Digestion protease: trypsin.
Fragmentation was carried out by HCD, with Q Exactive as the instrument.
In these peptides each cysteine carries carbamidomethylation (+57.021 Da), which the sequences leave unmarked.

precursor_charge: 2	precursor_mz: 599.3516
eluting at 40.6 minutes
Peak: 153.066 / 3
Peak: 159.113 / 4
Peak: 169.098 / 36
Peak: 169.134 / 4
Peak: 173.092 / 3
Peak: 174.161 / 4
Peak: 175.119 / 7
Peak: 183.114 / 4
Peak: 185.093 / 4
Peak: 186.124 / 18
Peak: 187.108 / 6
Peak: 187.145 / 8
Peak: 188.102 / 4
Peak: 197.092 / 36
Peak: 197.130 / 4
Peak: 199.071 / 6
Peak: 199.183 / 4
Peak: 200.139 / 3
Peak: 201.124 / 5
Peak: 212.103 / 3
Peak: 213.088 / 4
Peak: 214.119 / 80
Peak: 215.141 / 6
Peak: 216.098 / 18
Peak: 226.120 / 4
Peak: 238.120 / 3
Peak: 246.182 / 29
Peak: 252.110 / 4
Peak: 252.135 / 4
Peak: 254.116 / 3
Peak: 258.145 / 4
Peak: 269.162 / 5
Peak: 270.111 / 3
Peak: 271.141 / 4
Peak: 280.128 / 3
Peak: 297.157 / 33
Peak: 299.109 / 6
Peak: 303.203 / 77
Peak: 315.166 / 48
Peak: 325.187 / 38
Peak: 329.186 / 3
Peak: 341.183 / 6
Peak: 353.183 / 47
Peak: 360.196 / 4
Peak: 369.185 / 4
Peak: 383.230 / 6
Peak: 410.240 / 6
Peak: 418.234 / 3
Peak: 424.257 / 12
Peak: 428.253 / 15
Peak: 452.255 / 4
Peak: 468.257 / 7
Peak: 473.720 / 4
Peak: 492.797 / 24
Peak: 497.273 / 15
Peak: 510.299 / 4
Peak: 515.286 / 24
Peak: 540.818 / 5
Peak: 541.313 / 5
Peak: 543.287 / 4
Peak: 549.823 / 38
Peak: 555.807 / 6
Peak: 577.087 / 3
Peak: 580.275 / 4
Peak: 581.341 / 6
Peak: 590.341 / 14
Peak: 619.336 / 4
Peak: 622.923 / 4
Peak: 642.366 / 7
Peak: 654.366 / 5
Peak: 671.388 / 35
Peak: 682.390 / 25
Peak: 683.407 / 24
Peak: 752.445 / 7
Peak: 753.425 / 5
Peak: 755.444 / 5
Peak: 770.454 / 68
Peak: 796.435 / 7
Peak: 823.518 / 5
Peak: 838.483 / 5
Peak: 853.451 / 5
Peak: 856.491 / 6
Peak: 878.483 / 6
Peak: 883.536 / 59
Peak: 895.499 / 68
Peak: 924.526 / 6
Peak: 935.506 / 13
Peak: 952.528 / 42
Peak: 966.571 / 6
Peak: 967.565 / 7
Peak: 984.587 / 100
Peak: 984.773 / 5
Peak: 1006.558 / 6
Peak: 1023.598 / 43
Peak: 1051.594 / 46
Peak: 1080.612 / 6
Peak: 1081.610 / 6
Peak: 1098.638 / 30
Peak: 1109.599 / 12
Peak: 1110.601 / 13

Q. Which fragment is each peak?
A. 185.093 = internal-PD-CO, 186.124 = a2+, 187.145 = internal-TL-CO, 188.102 = internal-NT-CO, 197.092 = b2-NH3+, 197.130 = internal-TL-H2O, 213.088 = internal-PD, 214.119 = b2+, 215.141 = internal-TL, 216.098 = internal-NT, 246.182 = y2+, 258.145 = y5++, 270.111 = internal-PDG, 297.157 = b3-H2O+, 303.203 = y3+, 315.166 = b3+, 329.186 = internal-NTL, 410.240 = b4-H2O+, 418.234 = y4+, 428.253 = b4+, 468.257 = b9-NH3++, 492.797 = y9++, 497.273 = y5-H2O+, 510.299 = b5-NH3+, 515.286 = y5+, 540.818 = y10-H2O++, 541.313 = y10-NH3++, 549.823 = y10++, 590.341 = precursor-H2O++, 654.366 = y6-NH3+, 671.388 = y6+, 752.445 = y7-H2O+, 753.425 = y7-NH3+, 770.454 = y7+, 878.483 = b8-NH3+, 883.536 = y8+, 895.499 = b8+, 924.526 = a9+, 935.506 = b9-NH3+, 952.528 = b9+, 966.571 = y9-H2O+, 967.565 = y9-NH3+, 984.587 = y9+, 1023.598 = a10+, 1051.594 = b10+, 1080.612 = y10-H2O+, 1081.610 = y10-NH3+, 1098.638 = y10+

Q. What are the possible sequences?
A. VNTLVRPDGVK
Match confidence: 0.99

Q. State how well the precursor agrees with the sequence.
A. The error is +0.8 ppm, given a calculated m/z of 599.3511.